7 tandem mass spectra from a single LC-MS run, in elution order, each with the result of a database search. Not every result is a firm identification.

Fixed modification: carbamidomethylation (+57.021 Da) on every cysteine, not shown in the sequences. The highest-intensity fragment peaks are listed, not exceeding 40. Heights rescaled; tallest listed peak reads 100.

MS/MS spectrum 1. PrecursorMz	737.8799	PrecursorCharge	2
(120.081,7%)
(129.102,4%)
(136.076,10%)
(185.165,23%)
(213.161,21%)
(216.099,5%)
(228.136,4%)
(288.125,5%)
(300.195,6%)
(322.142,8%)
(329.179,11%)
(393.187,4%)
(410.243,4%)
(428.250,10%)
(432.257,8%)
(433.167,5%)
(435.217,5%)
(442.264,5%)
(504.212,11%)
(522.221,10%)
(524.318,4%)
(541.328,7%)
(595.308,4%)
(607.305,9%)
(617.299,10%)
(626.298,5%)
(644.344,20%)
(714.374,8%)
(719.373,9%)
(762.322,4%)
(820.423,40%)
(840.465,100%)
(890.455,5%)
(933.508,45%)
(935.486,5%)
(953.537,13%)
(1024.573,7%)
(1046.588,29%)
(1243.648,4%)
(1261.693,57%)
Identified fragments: [(432.26, "y3"), (644.34, "y5"), (840.47, "y7"), (953.54, "y8"), (1024.57, "y9"), (522.22, "b5"), (129.10, "y1-H2O"), (433.17, "b4-H2O"), (504.21, "b5-H2O"), (617.30, "b6-H2O"), (322.14, "internal SYA"), (136.08, "immonium Y")]
Proposed peptides:
* AESYAIPVPDWVK (90%)
Calculated mass: 1473.7504 Da; Precursor error: -3.5 ppm; Organism: Cucumis melo

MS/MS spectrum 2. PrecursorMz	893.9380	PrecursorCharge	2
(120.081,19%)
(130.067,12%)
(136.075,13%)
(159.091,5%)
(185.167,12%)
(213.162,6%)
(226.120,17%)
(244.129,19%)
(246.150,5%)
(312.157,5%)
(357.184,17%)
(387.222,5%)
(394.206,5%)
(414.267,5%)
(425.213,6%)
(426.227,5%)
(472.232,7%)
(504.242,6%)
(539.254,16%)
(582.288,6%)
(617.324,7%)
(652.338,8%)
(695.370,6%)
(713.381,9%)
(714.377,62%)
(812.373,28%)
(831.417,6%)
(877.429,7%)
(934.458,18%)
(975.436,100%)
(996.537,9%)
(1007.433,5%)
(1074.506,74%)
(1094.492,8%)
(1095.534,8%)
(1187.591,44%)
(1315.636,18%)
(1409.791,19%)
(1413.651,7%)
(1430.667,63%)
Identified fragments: [(425.21, "y3"), (539.25, "y4"), (652.34, "y5"), (812.37, "y6"), (975.44, "y7"), (1074.51, "y8"), (1187.59, "y9"), (1315.64, "y10"), (1430.67, "y11"), (244.13, "b3"), (472.23, "b5"), (713.38, "b7"), (1413.65, "y11-NH3"), (226.12, "b3-H2O"), (582.29, "b6-H2O"), (695.37, "b7-H2O"), (136.08, "immonium Y")]
Proposed peptides:
* GSVIDQLVYCINSYR (99%)
Calculated mass: 1785.8720 Da; Precursor error: -5.9 ppm; Organism: Cucumis melo

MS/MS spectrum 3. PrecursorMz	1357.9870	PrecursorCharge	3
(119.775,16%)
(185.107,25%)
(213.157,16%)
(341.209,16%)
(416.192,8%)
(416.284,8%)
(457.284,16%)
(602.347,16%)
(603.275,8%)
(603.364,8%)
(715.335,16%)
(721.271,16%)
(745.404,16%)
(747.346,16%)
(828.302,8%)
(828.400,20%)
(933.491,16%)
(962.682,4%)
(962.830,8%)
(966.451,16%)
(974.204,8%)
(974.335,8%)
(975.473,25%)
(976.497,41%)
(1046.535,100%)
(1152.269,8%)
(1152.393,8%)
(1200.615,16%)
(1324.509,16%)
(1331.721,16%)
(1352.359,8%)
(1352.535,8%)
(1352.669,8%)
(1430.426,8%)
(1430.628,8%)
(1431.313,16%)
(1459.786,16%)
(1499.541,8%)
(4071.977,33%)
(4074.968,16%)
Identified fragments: [(416.28, "y4"), (715.34, "b7"), (975.47, "b9"), (1046.54, "b10"), (1200.62, "b12")]
Proposed peptides:
* RDDVSAAIFAPGWVYESEQETDFQTAQNKWWGLVK (60%)

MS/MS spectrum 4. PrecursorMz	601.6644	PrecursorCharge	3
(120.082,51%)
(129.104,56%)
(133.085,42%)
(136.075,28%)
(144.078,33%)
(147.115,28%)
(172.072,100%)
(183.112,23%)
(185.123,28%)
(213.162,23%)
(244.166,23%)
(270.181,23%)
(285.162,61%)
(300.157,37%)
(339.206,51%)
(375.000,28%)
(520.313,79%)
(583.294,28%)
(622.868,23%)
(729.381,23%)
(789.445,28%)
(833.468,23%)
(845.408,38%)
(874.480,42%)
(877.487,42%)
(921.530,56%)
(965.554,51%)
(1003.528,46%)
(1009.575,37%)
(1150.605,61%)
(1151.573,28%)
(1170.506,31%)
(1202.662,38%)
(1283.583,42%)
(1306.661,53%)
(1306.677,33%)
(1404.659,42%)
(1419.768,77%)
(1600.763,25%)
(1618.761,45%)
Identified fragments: [(147.12, "y1"), (874.48, "y7"), (1003.53, "y8"), (1150.61, "y9"), (1306.68, "y11"), (1419.77, "y12"), (172.07, "b2"), (129.10, "y1-H2O"), (144.08, "a2"), (270.18, "internal VLG"), (120.08, "immonium F")]
Proposed peptides:
* GNLVLGVFEDLNAWKK (90%)
Calculated mass: 1801.9727 Da; Precursor error: -0.7 ppm; Organism: Cucumis melo

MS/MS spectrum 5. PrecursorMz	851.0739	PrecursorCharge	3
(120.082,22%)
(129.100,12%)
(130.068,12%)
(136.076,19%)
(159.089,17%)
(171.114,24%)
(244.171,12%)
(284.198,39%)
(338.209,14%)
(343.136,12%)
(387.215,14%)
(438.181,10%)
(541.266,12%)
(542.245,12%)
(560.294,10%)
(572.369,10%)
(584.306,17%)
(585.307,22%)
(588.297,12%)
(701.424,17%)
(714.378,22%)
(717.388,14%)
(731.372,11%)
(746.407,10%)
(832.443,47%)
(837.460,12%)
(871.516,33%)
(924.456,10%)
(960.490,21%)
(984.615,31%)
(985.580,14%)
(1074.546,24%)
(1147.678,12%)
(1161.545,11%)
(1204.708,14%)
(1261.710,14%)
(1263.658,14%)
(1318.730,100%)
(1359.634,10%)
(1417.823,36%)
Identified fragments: [(244.17, "y2"), (832.44, "y7"), (960.49, "y9"), (1074.55, "y10"), (731.37, "y14++"), (338.21, "b3"), (1161.55, "b10"), (717.39, "y6-H2O"), (584.31, "b5-H2O"), (585.31, "b5-NH3"), (120.08, "immonium F"), (136.08, "immonium Y"), (159.09, "immonium W")]
Proposed peptides:
* [Gln->pyro-Glu]-QLIYTFPEDAQTSNGAPFWSAPK (90%)
Calculated mass: 2550.2067 Da; Precursor error: -2.7 ppm; Organism: Cucumis melo
Probably mixed in: AVIVGGGYIGLELGAALK (2+, m/z 851.00): b2 171.11, b3 284.20, y7 701.42, y10 984.62, y11 1147.68, y12 1204.71, y15 1417.82

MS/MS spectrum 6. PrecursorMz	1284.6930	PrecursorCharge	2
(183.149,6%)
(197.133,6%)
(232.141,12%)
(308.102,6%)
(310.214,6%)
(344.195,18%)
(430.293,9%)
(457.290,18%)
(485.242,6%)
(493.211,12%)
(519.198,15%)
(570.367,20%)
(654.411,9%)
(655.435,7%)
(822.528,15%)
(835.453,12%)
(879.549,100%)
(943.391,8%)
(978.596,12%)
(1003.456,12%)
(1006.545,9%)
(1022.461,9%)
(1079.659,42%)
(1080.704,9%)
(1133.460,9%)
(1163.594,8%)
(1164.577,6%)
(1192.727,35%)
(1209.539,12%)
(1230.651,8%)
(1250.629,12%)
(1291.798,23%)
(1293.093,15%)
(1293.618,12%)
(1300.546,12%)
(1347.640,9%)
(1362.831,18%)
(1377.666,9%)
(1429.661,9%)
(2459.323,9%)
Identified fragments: [(232.14, "y2"), (822.53, "y8"), (879.55, "y9"), (978.60, "y10"), (1079.66, "y11"), (1192.73, "y12"), (1291.80, "y13"), (1362.83, "y14"), (1003.46, "b9-NH3")]
Proposed peptides:
* LISYENENGWAVLTVGPAPLLVGR (90%)
Calculated mass: 2567.3748 Da; Precursor error: -1.3 ppm; Organism: Cucumis melo

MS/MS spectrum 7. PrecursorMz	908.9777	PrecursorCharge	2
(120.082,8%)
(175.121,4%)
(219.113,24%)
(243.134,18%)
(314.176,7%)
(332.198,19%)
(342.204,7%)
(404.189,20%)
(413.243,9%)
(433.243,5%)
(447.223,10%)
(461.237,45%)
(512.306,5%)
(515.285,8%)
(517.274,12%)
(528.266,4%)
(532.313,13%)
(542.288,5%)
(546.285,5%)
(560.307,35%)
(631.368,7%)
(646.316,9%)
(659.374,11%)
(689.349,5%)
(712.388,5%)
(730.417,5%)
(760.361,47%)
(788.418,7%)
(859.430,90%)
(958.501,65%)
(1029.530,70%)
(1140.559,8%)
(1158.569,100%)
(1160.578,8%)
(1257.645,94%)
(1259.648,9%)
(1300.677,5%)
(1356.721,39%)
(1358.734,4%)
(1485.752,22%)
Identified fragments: [(175.12, "y1"), (404.19, "y4"), (517.27, "y5"), (646.32, "y6"), (760.36, "y7"), (859.43, "y8"), (958.50, "y9"), (1029.53, "y10"), (1158.57, "y11"), (1257.65, "y12"), (1356.72, "y13"), (1485.75, "y14"), (219.11, "b2"), (332.20, "b3"), (461.24, "b4"), (560.31, "b5"), (659.37, "b6"), (788.42, "b7"), (1300.68, "b12"), (1140.56, "y11-H2O"), (433.24, "a4"), (532.31, "a5"), (243.13, "internal LE"), (342.20, "internal LEV"), (120.08, "immonium F")]
Proposed peptides:
* FALEVVEAVVNEIGGDR (99%)
Calculated mass: 1815.9367 Da; Precursor error: +2.3 ppm

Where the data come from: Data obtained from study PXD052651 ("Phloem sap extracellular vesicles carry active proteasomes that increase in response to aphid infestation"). Taxonomy: Cucumis melo var. momordica. Recorded for this sample: material: phloem sap extracellular vesicles. The peptides result from digestion with trypsin. Measured on TripleTOF 5600.